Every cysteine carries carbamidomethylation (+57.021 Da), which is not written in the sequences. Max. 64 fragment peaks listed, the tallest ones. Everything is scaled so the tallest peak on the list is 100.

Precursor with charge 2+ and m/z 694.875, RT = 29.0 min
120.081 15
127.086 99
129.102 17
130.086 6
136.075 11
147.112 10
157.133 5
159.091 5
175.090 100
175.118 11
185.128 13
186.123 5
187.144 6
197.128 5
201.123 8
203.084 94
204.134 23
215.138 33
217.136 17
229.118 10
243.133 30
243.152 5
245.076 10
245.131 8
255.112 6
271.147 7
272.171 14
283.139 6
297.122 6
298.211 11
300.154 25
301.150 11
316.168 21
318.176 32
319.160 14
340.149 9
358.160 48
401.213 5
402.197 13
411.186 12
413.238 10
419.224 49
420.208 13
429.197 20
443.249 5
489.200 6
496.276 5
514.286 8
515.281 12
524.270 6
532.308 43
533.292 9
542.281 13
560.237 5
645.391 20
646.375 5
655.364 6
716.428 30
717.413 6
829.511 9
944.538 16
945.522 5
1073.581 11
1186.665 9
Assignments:
y1-H2O 129.102
y1-NH3 130.086
y1 147.112
internal IA-CO 157.133
a2 175.090
internal IA 185.128
y2-H2O 186.123
internal LT-CO 187.144
internal LT-H2O 197.128
internal DI-CO 201.123
b2 203.084
y2 204.134
internal LT 215.138
internal ML-CO 217.136
internal DI 229.118
internal LE 243.133
internal ED 245.076
internal ML 245.131
internal IAI 298.211
internal DIA 300.154
y3-NH3 301.150
b3 316.168
y3 318.176
internal LED-H2O 340.149
internal LED 358.160
y4-H2O 401.213
y4-NH3 402.197
internal DIAI 413.238
y4 419.224
internal EDIA 429.197
internal MLED 489.200
y5-NH3 515.281
y5 532.308
b5 560.237
y6 645.391
y7 716.428
y8 829.511
y9 944.538
y10 1073.581
y11 1186.665
Peptide candidates:
1. AMLEDIAILTNGK	0.99
Mods: none; Elemental formula: C60H105N15O20S; Bond coverage: 11 of 12; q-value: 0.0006; Protein match: Chaperonin GroEL (groEL, Q1PY41); Organism: Kuenenia stuttgartiensis; Residues the ladder does not order: A1-M2

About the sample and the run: The study's record names Candidatus Kuenenia stuttgartensis and Candidatus Brocadia sapporoensis. Proteolysis was carried out with trypsin. Mass spectrometer Q Exactive, fragmentation HCD.